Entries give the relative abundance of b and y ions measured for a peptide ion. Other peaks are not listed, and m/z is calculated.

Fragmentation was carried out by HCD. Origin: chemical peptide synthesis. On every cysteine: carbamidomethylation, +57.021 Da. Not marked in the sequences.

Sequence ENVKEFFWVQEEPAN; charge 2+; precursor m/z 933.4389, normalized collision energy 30
133.061 6 y1
204.098 15 y2
244.093 4 b2
301.151 100 y3
343.161 3 b3
430.193 6 y4
590.295 2 b9^2
600.299 4 b5
687.294 5 y6
747.367 6 b6
894.436 8 b7
1080.515 8 b8
1179.583 11 b9
1307.642 5 b10
1436.684 5 b11
1565.727 9 b12

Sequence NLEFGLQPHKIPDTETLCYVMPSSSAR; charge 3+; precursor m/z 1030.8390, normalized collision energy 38
175.119 21 y1
228.134 66 b2
246.156 6 y2
302.656 5 y6^2
333.188 5 y3
357.177 49 b3
420.220 7 y4
504.245 3 b4
507.252 9 y5
561.267 8 b5
604.305 100 y6
674.351 7 b6
735.345 70 y7
745.394 2 b13^2
802.409 4 b7
834.414 54 y8
997.477 47 y9
1036.521 3 b9
1157.508 48 y10
1164.616 12 b10
1270.592 15 y11
1277.700 8 b11
1371.640 12 y12
1500.682 3 y13
1601.730 8 y14
1813.810 14 y16

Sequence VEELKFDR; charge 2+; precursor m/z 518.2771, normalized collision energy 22
175.119 43 y1
229.118 81 b2
290.146 6 y2
339.700 6 y5^2
358.161 56 b3
404.222 100 y6^2
437.214 46 y3
468.743 90 y7^2
471.245 23 b4
565.309 51 y4
599.340 5 b5
678.393 42 y5
746.408 3 b6
807.436 54 y6
861.435 23 b7
936.479 8 y7

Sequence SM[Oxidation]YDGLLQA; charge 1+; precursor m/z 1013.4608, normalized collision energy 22
218.114 4 y2
235.075 3 b2
331.198 5 y3
398.138 3 b3
444.282 3 y4
501.303 7 y5
513.165 8 b4
570.186 5 b5
616.330 7 y6
683.271 66 b6
779.393 15 y7
796.355 100 b7
924.413 79 b8

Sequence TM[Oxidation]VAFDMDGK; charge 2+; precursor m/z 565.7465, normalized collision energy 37
147.113 31 y1
204.134 100 y2
249.090 96 b2
319.161 55 y3
348.159 26 b3
450.202 59 y4
565.229 45 y5
712.297 39 y6
783.334 67 y7
882.403 55 y8

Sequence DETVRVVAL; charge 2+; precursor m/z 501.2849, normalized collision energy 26
132.102 48 y1
203.139 65 y2
245.077 43 b2
301.151 3 b5^2
302.207 3 y3
346.124 9 b3
350.685 11 b6^2
379.250 2 y7^2
400.219 6 b7^2
401.276 1 y4
435.738 7 b8^2
557.377 20 y5
601.294 12 b5
656.445 24 y6
700.362 36 b6
757.493 92 y7
799.431 100 b7
870.468 69 b8